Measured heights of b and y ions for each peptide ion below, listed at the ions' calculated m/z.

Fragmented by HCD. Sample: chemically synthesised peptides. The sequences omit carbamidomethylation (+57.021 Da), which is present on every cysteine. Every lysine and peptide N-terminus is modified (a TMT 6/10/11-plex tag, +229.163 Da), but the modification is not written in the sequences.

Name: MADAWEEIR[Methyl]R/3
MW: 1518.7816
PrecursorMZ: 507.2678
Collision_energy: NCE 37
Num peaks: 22
173.121 2 y2 2+
175.119 52 y1
229.664 31 y3 2+
294.185 21 y4 2+
345.236 2 y2
358.706 5 y5 2+
361.211 11 b1
432.248 12 b2
451.746 6 y6 2+
458.320 4 y3
487.264 72 y7 2+
544.778 3 y8 2+
547.275 100 b3
580.296 10 y9 2+
587.362 6 y4
618.312 60 b4
673.342 10 b9 2+
716.405 5 y5
804.391 14 b5
902.484 1 y6
933.434 8 b6
1062.476 7 b7

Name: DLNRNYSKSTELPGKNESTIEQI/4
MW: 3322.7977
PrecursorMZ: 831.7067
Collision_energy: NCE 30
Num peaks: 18
132.102 10 y1
260.160 13 y2
345.197 6 b1
389.203 6 y3
589.653 23 b11 3+
627.347 23 b12 3+
659.698 3 b13 3+
797.792 13 b15 3+
835.806 6 b16 3+
878.820 16 b17 3+
883.976 16 b11 2+
907.831 26 b18 3+
940.518 23 b12 2+
941.513 65 b19 3+
979.208 65 b20 3+
1022.222 100 b21 3+
1064.908 23 b22 3+
1444.785 3 y11

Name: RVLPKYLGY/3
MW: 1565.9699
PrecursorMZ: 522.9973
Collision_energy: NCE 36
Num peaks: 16
182.081 62 y1
193.639 18 b1 2+
239.103 47 y2
243.174 7 b2 2+
299.716 13 b3 2+
352.187 4 y3
386.271 20 b1
526.871 75 b5 2+
598.424 18 b3
608.403 100 b6 2+
664.945 48 b7 2+
693.455 30 b8 2+
695.477 8 b4
872.508 9 y5
969.561 32 y6
1082.645 8 y7

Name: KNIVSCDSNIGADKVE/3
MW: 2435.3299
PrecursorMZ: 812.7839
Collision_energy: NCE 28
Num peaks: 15
407.781 30 b3 2+
457.315 50 b4 2+
500.831 20 b5 2+
604.387 40 y3
638.360 70 b7 2+
681.876 30 b8 2+
719.414 20 y4
738.898 100 b9 2+
790.451 20 y5
795.440 80 b10 2+
823.950 20 b11 2+
847.472 100 y6
916.982 10 b13 2+
960.556 10 y7
1161.631 10 y9

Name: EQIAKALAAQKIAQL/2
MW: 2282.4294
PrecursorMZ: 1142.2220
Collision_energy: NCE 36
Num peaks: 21
359.213 16 b1
487.271 35 b2
600.355 22 b3
671.393 14 b4
741.956 11 b10 2+
801.540 11 y5
920.585 100 b11 2+
929.598 11 y6
963.119 38 y14 2+
977.127 59 b12 2+
1000.635 27 y7
1012.645 54 b13 2+
1028.651 24 b5
1071.672 22 y8
1076.675 41 b14 2+
1099.688 27 b6
1184.756 11 y9
1212.772 22 b7
1255.794 14 y10
1283.809 19 b8
1354.846 8 b9